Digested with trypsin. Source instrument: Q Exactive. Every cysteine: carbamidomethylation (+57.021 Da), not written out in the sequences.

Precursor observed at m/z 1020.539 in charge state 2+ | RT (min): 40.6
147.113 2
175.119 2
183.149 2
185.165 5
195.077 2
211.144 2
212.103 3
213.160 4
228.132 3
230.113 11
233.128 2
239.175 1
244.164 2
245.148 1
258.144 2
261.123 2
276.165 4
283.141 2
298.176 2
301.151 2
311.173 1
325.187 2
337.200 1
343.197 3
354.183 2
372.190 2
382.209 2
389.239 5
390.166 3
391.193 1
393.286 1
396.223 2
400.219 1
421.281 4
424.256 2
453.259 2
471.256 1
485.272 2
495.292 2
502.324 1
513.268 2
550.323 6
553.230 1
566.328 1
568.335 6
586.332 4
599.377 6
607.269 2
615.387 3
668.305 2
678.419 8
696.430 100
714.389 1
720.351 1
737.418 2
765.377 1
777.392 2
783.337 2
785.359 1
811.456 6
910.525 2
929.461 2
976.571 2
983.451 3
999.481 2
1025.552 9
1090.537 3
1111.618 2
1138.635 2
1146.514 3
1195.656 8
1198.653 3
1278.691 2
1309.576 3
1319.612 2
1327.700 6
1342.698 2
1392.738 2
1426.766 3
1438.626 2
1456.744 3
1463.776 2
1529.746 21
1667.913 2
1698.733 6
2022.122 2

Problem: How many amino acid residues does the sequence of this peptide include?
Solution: A total of 20 residues.

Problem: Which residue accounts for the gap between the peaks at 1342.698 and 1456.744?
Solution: For a gap of 114.046, the match is asparagine (N), with residue mass 114.043.

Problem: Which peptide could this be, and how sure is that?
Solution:
  IVAGTAANM[Oxidation]GIDVDPPLLEK: almost certain

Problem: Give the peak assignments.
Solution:
* 147.113 = y1
* 389.239 = y3
* 502.324 = y4
* 599.377 = y5
* 696.430 = y6
* 811.456 = y7
* 910.525 = y8
* 1025.552 = y9
* 1138.635 = y10
* 1195.656 = y11
* 1342.698 = y12
* 1456.744 = y13
* 213.160 = b2
* 258.144 = y2-H2O
* 678.419 = y6-H2O
* 1278.691 = y12-CH4SO
* 1392.738 = y13-CH4SO
* 720.351 = y13-NH3++
* 1463.776 = y14-CH4SO
* 424.256 = b5-H2O
* 495.292 = b6-H2O
* 566.328 = b7-H2O
* 185.165 = a2
* 183.149 = int PL-CO
* 211.144 = int PL
* 212.103 = int AGT-H2O
* 228.132 = int VAG
* 230.113 = int AGT
* 301.151 = int AGTA
* 421.281 = int PPLL
* 550.323 = int PPLLE